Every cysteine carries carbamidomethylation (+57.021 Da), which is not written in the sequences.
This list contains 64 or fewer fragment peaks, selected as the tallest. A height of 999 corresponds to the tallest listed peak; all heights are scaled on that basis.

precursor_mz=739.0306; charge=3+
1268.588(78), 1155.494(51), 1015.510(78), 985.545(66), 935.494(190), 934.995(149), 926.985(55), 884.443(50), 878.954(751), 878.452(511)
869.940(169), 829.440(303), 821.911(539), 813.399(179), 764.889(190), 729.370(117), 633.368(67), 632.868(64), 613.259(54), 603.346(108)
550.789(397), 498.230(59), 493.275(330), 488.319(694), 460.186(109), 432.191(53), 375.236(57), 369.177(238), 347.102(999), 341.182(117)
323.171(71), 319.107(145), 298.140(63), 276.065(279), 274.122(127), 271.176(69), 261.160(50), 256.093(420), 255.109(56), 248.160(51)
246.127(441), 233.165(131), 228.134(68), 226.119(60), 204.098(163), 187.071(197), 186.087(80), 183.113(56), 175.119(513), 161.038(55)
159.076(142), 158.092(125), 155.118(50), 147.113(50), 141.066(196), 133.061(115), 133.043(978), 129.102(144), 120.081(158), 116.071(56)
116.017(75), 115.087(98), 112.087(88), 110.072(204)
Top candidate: ADCIINANKDDRPEDLSLR
Certainty: 0.99
Not ruled out: none in contention
Modified residues: only the fixed ones | Molecular formula: C90H151N29O34S | Theoretical neutral mass: 2214.0699 Da | Explained intensity: 74% | Bond coverage: 13 of 18 | Organism: Rattus norvegicus | Order taken from the database: A1-D2, N8-D10, P13-E14, S17-L18
Ion assignments:
175.119 y1
375.236 y3
488.319 y4
603.346 y5
829.440 y7
985.545 y8
493.275 y8++
550.789 y9++
729.370 y12++
764.889 y13++
821.911 y14++
878.452 y15++
934.995 y16++
187.071 b2
347.102 b3
460.186 b4
158.092 y1-NH3
271.176 y2-NH3
813.399 y14-NH3++
869.940 y15-NH3++
159.076 a2
319.107 a3
432.191 a4
186.087 internal NA
228.134 internal IN
246.127 internal CI-CO
274.122 internal CI
276.065 internal DC
498.230 internal DRPE
112.087 imm R-NH3
133.043 imm C(cam)
878.954 y15++ isotope
935.494 y16++ isotope

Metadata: The origin of the sample is Rattus norvegicus. Sample details: method: nanoLC-MS/MS, data-dependent acquisition, label-free. The protease here was trypsin.